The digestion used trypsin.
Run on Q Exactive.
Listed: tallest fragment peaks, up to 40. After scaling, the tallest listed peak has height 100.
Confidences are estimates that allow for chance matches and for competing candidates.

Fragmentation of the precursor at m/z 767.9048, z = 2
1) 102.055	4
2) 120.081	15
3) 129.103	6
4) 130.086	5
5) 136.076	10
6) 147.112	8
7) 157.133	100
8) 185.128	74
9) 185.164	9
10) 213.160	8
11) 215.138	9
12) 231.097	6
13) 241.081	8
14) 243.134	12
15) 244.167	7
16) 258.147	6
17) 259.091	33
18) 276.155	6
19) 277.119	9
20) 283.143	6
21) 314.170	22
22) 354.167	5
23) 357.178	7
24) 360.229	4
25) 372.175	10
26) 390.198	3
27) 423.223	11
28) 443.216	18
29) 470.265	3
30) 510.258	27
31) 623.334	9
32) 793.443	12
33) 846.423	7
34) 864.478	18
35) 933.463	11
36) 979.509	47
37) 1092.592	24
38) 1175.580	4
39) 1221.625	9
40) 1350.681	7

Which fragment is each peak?
m/z 147.112: y1+
m/z 276.155: y2+
m/z 423.223: y3+
m/z 510.258: y4+
m/z 623.334: y5+
m/z 793.443: y7+
m/z 864.478: y8+
m/z 979.509: y9+
m/z 1092.592: y10+
m/z 1221.625: y11+
m/z 1350.681: y12+
m/z 185.128: b2+
m/z 314.170: b3+
m/z 443.216: b4+
m/z 129.103: y1-H2O+
m/z 130.086: y1-NH3+
m/z 258.147: y2-H2O+
m/z 157.133: a2+
m/z 215.138: LE-CO internal
m/z 231.097: EE-CO internal
m/z 241.081: EE-H2O internal
m/z 243.134: LE internal
m/z 259.091: EE internal
m/z 277.119: FE internal
m/z 354.167: LEE-H2O internal
m/z 357.178: IDAG internal
m/z 372.175: LEE internal
m/z 102.055: imm(E)
m/z 120.081: imm(F)

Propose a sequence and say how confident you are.
ALEEIDAGLLSFEK
Chance of being right: 0.99

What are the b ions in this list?
b2, b3 and b4.

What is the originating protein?
DNA-directed RNA polymerase subunit omega (rpoZ, O35011), residues 50 to 63.